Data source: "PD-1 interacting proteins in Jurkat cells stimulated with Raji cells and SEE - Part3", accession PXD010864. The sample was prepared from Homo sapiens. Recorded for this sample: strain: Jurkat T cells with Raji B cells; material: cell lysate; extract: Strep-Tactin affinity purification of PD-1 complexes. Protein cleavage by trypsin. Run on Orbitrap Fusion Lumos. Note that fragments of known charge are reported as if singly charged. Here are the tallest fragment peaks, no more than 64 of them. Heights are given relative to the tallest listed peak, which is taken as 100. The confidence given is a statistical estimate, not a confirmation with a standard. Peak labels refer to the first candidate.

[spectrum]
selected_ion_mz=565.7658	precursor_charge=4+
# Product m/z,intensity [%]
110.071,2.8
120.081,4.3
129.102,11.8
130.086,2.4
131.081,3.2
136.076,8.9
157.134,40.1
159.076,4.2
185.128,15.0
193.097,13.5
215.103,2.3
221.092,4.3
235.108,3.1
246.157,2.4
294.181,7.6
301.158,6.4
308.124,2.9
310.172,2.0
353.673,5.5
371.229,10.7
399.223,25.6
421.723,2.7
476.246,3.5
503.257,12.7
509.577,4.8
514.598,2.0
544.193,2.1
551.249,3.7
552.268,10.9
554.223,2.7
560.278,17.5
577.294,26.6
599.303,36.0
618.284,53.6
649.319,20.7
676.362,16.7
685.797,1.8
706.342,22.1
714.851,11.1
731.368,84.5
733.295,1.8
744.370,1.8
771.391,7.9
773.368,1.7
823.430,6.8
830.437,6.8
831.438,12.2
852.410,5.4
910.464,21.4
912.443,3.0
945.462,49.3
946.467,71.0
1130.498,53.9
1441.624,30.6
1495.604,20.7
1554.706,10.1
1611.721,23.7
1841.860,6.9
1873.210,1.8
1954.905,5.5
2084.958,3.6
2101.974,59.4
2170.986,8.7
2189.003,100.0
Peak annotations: {"y19": 2189.003, "y18": 2101.974, "b13": 1441.624, "b15": 1611.721, "y6": 706.342, "y5": 649.319, "y1-18": 129.102, "y4": 552.268, "b14": 1554.706, "y19-18": 2170.986, "y2": 294.181, "y17": 1954.905, "y6^2+": 353.673, "y15^2+": 852.410, "Imm-F": 120.081, "b2": 159.076, "y18-17": 2084.958, "a2": 131.081, "Imm-H": 110.071, "y1-17": 130.086, "b12^2+": 685.797}
Best match: ASFNHFDKDH[Carbamidomethyl]GGALGPEEFK (prob. 35%); else ASFNHFDK[Carbamidomethyl]DHGGALGPEEFK (prob. 15%); else ASFNHFD[Carbamidomethyl]KDHGGALGPEEFK (prob. 10%); else ASFNHFDKD[Carbamidomethyl]HGGALGPEEFK (prob. 10%); else anything else (prob. 30%)
Neutral mass: 2259.034 Da